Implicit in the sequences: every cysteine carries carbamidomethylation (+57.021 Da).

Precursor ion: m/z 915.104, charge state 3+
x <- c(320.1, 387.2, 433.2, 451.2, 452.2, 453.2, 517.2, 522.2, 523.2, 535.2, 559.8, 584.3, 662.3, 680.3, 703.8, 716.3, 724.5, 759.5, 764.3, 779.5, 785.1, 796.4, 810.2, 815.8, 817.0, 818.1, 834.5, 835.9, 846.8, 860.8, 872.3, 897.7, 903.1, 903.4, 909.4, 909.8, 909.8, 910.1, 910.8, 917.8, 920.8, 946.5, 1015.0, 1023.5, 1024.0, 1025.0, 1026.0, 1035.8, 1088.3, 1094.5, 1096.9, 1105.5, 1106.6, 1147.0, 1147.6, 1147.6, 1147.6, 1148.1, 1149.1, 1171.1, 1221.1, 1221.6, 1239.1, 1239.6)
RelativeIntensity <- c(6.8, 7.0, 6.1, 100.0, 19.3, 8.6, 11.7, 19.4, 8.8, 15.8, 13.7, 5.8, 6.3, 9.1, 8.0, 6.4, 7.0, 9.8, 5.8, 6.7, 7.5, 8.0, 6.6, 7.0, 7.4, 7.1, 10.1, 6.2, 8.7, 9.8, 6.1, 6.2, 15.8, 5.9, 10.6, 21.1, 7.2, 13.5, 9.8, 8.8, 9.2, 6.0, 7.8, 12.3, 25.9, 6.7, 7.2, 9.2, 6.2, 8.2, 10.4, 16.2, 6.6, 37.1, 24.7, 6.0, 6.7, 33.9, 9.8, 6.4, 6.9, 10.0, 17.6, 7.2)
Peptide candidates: {"SGGTTMYPGIADRMQKEITALAPSTM[Oxidation]": 0.90}
Modified residues: oxidation on M26; Molecular formula: C115H191N31O40S3; Theoretical neutral mass: 2742.3027 Da; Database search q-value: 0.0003; Precursor neutral mass: 2742.290 Da; Order not shown by the fragments: S1-T4, T5-M6, P8-G9, I10-A20, P23-S24, T25-M26
Fragment ions:
y4-H2O	433.2
y4	451.2
y4 13C	452.2
b6-H2O	517.2
y5	522.2
y5 13C	523.2
b6	535.2
b7-H2O or b19 3+	680.3
b20 3+	703.8
b9-H2O	834.5
p-H2O 3+	909.4
y17 2+	946.5
y19 2+	1024.0
y20 2+	1105.5
b22 2+	1147.0
y22 2+	1221.6
b24 2+	1239.1

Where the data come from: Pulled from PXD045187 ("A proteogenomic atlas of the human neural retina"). Sample from Homo sapiens. Sample conditions: material: neural retina; clinical group: healthy (no visual impairment). Proteins were subjected to digestion with chymotrypsin. Mass spectrometer used: timsTOF Pro 2. MS2 resolution: low (0.5 m/z tolerance).